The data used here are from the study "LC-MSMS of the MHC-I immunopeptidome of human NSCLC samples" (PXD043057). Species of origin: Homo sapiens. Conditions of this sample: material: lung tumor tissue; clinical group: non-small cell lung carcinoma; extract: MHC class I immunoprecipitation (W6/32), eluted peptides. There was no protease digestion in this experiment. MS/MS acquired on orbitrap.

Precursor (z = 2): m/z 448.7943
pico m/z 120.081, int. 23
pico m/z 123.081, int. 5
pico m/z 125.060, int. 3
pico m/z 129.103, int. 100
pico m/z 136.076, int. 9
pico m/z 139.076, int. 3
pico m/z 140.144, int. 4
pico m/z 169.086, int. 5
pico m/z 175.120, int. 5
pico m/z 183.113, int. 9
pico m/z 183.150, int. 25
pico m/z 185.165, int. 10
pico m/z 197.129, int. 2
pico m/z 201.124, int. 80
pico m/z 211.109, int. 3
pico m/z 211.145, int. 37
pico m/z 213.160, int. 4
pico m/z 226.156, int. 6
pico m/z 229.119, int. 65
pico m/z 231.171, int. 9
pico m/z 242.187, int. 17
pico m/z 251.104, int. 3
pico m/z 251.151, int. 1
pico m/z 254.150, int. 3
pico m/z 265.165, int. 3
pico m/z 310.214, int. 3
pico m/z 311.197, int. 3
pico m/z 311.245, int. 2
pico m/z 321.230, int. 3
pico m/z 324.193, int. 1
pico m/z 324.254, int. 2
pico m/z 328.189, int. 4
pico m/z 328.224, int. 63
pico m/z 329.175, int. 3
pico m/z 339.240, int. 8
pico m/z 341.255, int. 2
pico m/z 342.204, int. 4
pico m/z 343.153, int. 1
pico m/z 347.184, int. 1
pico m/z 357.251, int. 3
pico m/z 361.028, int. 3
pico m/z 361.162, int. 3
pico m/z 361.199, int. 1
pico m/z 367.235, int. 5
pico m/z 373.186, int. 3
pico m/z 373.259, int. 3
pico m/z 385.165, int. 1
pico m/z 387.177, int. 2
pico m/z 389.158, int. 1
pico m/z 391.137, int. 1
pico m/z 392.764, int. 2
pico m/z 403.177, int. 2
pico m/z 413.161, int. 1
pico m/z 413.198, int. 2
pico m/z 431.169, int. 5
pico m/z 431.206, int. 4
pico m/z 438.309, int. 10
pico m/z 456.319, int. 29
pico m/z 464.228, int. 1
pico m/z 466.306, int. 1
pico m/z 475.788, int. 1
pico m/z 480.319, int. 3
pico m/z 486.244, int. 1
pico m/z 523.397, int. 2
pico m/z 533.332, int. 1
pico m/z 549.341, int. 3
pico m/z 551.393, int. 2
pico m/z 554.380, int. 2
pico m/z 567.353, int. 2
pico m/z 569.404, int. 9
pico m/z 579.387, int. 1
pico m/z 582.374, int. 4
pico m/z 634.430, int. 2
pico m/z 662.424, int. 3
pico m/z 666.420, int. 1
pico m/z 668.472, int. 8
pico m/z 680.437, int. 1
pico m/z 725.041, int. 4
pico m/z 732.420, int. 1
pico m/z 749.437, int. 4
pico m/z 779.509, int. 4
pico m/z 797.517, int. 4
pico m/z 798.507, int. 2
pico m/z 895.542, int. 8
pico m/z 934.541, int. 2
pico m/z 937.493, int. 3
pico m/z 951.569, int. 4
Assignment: VEVIKPLV
Chance of being right: 0.99
Mods: none
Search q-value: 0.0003
Protein match: 3-hydroxy-3-methylglutaryl-coenzyme A reductase (HMGCR, P04035)
Residues: 397-404
Protein's organism: Homo sapiens
Stretches of unproven order: none
Identified fragments: 231.171 = y2, 328.224 = y3, 456.319 = y4, 569.404 = y5, 668.472 = y6, 797.517 = y7, 229.119 = b2, 328.189 = b3, 666.420 = b6, 779.509 = b7, 213.160 = y2-H2O, 310.214 = y3-H2O, 438.309 = y4-H2O, 211.109 = b2-H2O, 201.124 = a2, 324.193 = int(EVI-H2O), 339.240 = int(IKP), 341.255 = int(VIK), 342.204 = int(EVI)